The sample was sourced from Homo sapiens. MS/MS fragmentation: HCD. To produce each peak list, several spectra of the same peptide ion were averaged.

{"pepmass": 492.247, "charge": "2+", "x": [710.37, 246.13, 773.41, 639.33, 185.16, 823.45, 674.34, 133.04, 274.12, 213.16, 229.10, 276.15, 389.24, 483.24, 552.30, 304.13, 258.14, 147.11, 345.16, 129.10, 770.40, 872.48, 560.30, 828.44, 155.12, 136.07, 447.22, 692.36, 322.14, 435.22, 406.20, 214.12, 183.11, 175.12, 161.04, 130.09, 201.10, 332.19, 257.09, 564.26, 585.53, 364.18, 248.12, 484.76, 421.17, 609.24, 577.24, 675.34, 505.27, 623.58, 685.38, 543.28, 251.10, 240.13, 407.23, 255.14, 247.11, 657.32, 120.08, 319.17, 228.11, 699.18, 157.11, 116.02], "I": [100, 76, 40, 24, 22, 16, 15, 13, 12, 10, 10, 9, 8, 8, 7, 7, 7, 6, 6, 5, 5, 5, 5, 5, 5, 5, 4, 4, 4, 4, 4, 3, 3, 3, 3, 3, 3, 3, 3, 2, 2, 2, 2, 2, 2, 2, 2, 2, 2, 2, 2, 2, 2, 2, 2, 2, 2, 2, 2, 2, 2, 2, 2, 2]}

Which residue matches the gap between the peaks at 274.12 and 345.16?
The distance between the peaks is 71.04, which fits the residue mass of alanine (A), 71.04.

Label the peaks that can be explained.
147.11  y1
276.15  y2
389.24  y3
552.30  y4
639.33  y5
710.37  y6
823.45  y7
274.12  b2
345.16  b3
129.10  y1-H2O
130.09  y1-NH3
258.14  y2-H2O
692.36  y6-H2O
577.24  b5-H2O
133.04  a1
246.13  a2
483.24  parent-H2O++
251.10  internal SY
304.13  internal ASY-H2O
322.14  internal ASY
364.18  internal SYL
406.20  internal YLE
435.22  internal LASY
136.07  Imm-Y

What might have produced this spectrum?
C[Carbamidomethyl]LASYLEK [99%]

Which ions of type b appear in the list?
b2 and b3.

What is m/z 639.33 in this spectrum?
The m/z 639.33 peak is y5, meaning the last 5 residues (SYLEK), charge 1+.

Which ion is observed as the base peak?
The ion y6 gives the peak at m/z 710.37; it corresponds to the last 6 residues (ASYLEK), charge 1+.

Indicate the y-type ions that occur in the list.
y1, y2, y3, y4, y5, y6 and y7.